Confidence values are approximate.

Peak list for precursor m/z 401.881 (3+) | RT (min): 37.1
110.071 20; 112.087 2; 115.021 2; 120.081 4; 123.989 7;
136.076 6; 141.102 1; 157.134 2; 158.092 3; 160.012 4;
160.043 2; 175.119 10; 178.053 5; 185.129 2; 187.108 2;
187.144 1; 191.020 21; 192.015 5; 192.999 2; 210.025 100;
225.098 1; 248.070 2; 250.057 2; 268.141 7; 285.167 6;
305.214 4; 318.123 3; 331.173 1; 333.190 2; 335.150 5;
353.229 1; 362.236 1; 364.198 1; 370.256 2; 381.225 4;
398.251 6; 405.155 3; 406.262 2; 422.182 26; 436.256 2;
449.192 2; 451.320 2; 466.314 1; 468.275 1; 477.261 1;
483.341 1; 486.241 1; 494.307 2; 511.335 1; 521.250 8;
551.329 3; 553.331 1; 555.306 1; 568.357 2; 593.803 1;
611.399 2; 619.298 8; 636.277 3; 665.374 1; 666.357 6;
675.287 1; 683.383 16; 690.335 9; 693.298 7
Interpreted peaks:
ion	m/z
y1 +R	175.12
y2 +C[Carbamidomethyl]	335.15
y3 +S	422.18
y4 +V	521.25
y5 +D	636.28
y6 +G	693.30
b2 +QR	285.17
b3 +L	398.25
b4 +L	511.34
b5 +G	568.36
b6 +D	683.38
y1-NH3	158.09
y2-NH3	318.12
y3-NH3	405.16
y6-H2O	675.29
b2-NH3	268.14
b3-NH3	381.23
b4-NH3	494.31
b5-NH3	551.33
b6-H2O	665.37
b6-NH3	666.36
b6-H2O 2+	333.19
a3	370.26
a4	483.34
immonium R-NH3	112.09
Best match: QRLLGDVSC[Carbamidomethyl]R
Probability: 0.99
Elemental formula: C48H86N18O16S; Theoretical neutral mass: 1202.6190 Da; Matched intensity: 36%; Cleavages seen: 8 of 9; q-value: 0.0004; Protein: G-protein coupled receptor 37-like 1 (Gpr37l1, Q99JG2); Measured neutral mass: 1202.621 Da; Residues the ladder does not order: Q1-R2

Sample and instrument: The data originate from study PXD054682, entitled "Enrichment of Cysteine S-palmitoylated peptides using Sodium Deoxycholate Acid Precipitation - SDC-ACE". Species listed for the study: Acyrthosiphon pisum and Mus musculus. Sample conditions: material: tissue membrane protein fraction (pooled TMT mix of six tissues); tmt channels: kidney, heart, brain, liver, brown adipose tissue, white adipose tissue (2 replicates each), tissue mixture; extract: SDC-ACE enriched de-palmitoylated peptides; method: TMTpro labelling, high pH RP fractionation, Orbitrap Exploris 480, HCD; fraction: high pH fraction 05. For digestion, trypsin was used. Peptides were fragmented with HCD.